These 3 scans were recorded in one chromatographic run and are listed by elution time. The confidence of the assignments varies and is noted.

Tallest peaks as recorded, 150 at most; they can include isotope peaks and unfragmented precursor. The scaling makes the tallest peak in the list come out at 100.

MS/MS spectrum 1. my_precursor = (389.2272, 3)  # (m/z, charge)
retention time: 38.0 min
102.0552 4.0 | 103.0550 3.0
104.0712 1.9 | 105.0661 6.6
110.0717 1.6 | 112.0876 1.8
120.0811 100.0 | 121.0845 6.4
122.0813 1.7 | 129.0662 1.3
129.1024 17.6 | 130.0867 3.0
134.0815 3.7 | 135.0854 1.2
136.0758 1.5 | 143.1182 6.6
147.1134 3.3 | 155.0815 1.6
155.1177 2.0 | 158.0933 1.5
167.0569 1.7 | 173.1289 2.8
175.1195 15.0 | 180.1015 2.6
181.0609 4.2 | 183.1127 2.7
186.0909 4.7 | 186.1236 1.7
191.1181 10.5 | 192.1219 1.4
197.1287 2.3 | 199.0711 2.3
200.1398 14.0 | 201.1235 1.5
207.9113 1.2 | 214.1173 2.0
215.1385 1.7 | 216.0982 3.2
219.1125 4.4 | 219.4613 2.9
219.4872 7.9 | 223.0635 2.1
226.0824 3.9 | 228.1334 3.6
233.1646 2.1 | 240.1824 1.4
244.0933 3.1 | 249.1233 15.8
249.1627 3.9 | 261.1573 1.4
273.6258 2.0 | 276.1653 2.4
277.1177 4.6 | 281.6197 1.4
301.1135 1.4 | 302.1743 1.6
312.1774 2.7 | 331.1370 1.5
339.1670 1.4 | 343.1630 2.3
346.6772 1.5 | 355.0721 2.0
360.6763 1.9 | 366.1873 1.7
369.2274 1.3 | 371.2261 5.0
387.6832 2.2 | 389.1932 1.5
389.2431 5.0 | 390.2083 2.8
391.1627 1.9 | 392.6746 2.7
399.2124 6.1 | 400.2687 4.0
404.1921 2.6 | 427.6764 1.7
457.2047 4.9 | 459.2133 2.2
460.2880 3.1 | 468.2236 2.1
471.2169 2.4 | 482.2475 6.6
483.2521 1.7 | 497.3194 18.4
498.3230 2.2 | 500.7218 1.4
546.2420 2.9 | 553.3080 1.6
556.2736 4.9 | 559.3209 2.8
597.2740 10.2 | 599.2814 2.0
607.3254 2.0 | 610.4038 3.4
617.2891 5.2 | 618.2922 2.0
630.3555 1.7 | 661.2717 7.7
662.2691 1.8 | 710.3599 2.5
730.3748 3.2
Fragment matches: [(102.0552, "imm. E"), (112.0876, "imm. R-NH3"), (129.1024, "a1"), (158.0933, "y1-NH3"), (175.1195, "y1"), (186.1236, "a2"), (214.1173, "b2"), (249.1627, "y4 2+"), (343.1630, "b3"), (400.2687, "y3"), (457.2047, "b4"), (497.3194, "y4"), (498.3230, "y4 iso1"), (556.2736, "b5"), (610.4038, "y5")]
Proposed sequence: [Carbamidomethyl]-VGENVLPPKR [0.70]

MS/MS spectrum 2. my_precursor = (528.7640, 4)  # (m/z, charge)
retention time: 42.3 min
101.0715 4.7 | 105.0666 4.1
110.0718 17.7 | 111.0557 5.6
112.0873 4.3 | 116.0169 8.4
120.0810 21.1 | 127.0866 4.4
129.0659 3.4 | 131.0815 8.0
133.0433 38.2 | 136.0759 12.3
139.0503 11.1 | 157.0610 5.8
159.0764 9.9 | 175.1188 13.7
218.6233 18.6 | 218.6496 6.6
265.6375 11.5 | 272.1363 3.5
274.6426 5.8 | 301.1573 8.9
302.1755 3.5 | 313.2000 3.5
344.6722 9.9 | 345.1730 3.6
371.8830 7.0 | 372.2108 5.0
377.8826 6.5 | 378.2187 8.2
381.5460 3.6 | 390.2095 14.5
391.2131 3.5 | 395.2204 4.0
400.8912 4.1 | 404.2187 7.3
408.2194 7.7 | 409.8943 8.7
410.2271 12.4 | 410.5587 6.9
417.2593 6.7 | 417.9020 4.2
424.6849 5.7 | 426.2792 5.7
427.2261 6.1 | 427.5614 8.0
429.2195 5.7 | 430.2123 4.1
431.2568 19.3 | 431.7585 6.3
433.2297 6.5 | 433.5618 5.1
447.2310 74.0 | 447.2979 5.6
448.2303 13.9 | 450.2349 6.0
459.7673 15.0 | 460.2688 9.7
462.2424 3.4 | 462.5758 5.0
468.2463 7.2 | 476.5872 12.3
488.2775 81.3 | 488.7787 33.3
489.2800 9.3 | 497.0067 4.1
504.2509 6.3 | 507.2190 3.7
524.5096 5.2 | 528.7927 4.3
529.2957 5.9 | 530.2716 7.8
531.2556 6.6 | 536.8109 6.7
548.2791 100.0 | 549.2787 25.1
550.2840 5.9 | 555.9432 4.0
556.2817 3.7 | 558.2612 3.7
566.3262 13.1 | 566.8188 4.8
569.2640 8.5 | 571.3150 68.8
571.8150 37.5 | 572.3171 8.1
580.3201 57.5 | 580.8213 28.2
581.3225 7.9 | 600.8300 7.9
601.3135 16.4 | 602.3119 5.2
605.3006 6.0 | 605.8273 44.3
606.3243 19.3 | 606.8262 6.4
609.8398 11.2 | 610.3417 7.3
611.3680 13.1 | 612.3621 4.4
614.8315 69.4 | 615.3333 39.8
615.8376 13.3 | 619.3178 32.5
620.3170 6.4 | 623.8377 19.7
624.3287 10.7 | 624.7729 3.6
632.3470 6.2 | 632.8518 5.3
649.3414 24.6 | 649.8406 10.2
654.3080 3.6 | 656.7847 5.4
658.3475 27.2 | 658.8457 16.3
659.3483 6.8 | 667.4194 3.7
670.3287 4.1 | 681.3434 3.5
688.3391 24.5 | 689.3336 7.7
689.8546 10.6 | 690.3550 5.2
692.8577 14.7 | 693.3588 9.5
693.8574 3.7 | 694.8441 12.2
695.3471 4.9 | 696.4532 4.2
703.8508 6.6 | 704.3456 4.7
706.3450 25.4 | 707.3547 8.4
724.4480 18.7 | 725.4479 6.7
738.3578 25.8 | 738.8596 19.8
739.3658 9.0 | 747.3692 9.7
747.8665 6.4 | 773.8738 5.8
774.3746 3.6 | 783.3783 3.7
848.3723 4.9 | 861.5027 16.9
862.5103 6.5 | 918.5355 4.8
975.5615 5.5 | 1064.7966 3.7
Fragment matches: [(101.0715, "imm. Q"), (110.0718, "imm. H"), (112.0873, "imm. R-NH3"), (131.0815, "internal SA-CO"), (133.0433, "imm. C(cam)"), (159.0764, "internal SA"), (175.1188, "y1"), (265.6375, "y5-H2O 2+"), (272.1363, "y2-NH3"), (274.6426, "y5 2+"), (301.1573, "y6-H2O 2+"), (313.2000, "b2"), (344.6722, "y7-H2O 2+"), (345.1730, "y7-H2O 2+ iso1"), (390.2095, "y3"), (391.2131, "y3 iso1"), (424.6849, "y8-H2O 2+"), (426.2792, "b3"), (429.2195, "y4-H2O"), (431.2568, "b7 2+"), (431.7585, "b7 2+ iso1"), (447.2310, "y4"), (448.2303, "y4 iso1"), (459.7673, "b8 2+"), (460.2688, "b8 2+ iso1"), (488.2775, "b9 2+"), (488.7787, "b9 2+ iso1"), (489.2800, "b9 2+ iso2"), (524.5096, "parent-NH3 4+"), (531.2556, "y5-NH3"), (536.8109, "b10 2+"), (548.2791, "y5"), (549.2787, "y5 iso1"), (550.2840, "y5 iso2"), (555.9432, "b16 3+"), (556.2817, "b16 3+ iso1"), (571.3150, "b11-H2O 2+"), (571.8150, "b11-H2O 2+ iso1"), (572.3171, "b11-H2O 2+ iso2"), (580.3201, "b11 2+"), (580.8213, "b11 2+ iso1"), (581.3225, "b11 2+ iso2"), (611.3680, "b5"), (614.8315, "b12-H2O 2+"), (615.3333, "b12-H2O 2+ iso1"), (615.8376, "b12-H2O 2+ iso2"), (619.3178, "y6"), (620.3170, "y6 iso1"), (623.8377, "b12 2+"), (688.3391, "y7-H2O"), (694.8441, "b13-H2O 2+"), (695.3471, "b13-H2O 2+ iso1"), (696.4532, "a6"), (703.8508, "b13 2+"), (706.3450, "y7"), (707.3547, "y7 iso1"), (724.4480, "b6"), (725.4479, "b6 iso1"), (738.3578, "b14-H2O 2+"), (738.8596, "b14-H2O 2+ iso1"), (739.3658, "b14-H2O 2+ iso2"), (747.3692, "b14 2+"), (747.8665, "b14 2+ iso1"), (773.8738, "b15-H2O 2+"), (774.3746, "b15-H2O 2+ iso1"), (848.3723, "y8-H2O"), (861.5027, "b7"), (862.5103, "b7 iso1"), (918.5355, "b8")]
Proposed sequence: [Carbamidomethyl]-RVLGQLHGGPSSC[Carbamidomethyl]SATGTNR [0.55]

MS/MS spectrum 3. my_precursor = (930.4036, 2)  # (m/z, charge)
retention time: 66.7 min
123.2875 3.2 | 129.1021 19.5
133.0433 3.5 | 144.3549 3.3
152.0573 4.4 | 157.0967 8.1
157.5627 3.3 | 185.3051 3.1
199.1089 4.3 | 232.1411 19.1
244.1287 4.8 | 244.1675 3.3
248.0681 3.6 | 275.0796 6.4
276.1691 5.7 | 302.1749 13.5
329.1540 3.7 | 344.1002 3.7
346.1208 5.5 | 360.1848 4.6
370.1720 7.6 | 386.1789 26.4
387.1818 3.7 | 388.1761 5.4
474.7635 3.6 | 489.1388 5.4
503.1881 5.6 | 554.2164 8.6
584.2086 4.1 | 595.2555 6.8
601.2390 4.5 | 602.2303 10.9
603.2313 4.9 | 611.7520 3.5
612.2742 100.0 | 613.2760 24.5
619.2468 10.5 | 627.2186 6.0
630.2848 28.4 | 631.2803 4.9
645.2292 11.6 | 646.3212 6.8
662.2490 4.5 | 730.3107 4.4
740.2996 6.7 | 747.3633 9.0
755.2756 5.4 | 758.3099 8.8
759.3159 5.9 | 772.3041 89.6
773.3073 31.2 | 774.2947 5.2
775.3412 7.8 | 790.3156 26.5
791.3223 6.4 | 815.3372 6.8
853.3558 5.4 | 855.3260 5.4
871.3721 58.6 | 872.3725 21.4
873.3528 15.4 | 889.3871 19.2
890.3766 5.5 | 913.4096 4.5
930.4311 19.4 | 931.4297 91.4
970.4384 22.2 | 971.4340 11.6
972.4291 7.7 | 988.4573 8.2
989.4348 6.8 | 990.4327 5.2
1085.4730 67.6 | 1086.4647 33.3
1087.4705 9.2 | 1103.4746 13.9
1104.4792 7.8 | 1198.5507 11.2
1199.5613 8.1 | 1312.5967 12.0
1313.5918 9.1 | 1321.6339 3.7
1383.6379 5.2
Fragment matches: -
Proposed sequence: no confident match

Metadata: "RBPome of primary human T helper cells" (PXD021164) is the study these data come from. The sample was sourced from Homo sapiens. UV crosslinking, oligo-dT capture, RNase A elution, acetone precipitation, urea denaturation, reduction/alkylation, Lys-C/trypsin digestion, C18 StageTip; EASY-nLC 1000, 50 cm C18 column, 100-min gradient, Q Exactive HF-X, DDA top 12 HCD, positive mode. Recorded for this sample: material: induced regulatory CD4+ T cells; treatment: UV crosslinking; extract: oligo-dT RNA interactome capture eluate, RNase treated. The protease used was trypsin. Note that fragmentation was by HCD.